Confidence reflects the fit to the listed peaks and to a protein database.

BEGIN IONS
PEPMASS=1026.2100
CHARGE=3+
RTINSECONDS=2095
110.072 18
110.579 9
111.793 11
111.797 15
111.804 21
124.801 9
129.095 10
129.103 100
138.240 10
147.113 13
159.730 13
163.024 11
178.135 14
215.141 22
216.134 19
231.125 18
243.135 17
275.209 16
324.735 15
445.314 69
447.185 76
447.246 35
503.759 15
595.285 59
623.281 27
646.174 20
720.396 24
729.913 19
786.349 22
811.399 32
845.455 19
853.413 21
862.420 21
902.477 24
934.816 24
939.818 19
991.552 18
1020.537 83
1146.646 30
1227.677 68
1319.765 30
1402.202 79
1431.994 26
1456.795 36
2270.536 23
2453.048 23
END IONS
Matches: {"LEENHYNTYISKKHAEKNWFVGLKK": 0.90}
PTMs: none
Molecular formula: C142H214N38O39
Calculated mass: 3075.5930 Da
Mass error: +4.9 ppm
Intensity explained: 46%
Backbone bonds with an ion: 8 of 24
Ion assignments:
| m/z | ion |
|---|---|
| 147.113 | y1 |
| 275.209 | y2 |
| 445.314 | y4 |
| 1319.765 | y11 |
| 1456.795 | y12 |
| 1227.677 | y20^2 |
| 243.135 | b2 |
| 623.281 | b5 |
| 786.349 | b6 |
| 129.103 | y1-H2O |
| 720.396 | y12-NH3^2 |
| 215.141 | a2 |
| 595.285 | a5 |
| 1020.537 | p-NH3^3 |
| 110.072 | immonium H |

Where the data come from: Taxonomy: Homo sapiens. Digest: trypsin. Fragmentation method: HCD.